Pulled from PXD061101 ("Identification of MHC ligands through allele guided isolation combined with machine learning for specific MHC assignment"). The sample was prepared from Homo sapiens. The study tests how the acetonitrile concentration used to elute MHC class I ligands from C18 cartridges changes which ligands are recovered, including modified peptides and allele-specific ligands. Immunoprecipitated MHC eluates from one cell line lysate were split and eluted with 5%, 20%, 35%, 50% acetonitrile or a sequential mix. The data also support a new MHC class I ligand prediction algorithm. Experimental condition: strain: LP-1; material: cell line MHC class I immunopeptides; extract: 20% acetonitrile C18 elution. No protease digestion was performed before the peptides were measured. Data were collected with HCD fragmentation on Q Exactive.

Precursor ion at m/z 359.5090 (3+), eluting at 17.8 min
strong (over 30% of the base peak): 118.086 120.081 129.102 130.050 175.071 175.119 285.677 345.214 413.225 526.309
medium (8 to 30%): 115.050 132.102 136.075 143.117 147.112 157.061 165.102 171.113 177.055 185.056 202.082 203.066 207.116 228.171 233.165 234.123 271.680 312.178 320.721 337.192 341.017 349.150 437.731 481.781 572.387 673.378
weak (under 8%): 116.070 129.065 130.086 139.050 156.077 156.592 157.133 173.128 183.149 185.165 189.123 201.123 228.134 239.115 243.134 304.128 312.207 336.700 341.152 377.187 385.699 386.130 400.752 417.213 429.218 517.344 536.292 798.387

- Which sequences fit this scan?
  DSSNFITHR
Assignment confidence: very high, 99%

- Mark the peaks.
  - imm(F), 120.081
- y2(2+), 156.592
- a2, 175.071
- y1, 175.119
- b2-H2O, 185.056
- b2, 203.066
- y3(2+), 207.116
- y2, 312.178
- y5(2+), 337.192
- int. SNF, 349.150
- y6-NH3(2+), 385.699
- b4-H2O, 386.130
- y3, 413.225
- y7-NH3(2+), 429.218
- y7(2+), 437.731
- y4, 526.309
- y5, 673.378

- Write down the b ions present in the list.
  b2.

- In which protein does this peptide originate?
  Zinc finger and SCAN domain-containing protein 29 (ZSCAN29, Q8IWY8), residues 717 to 725.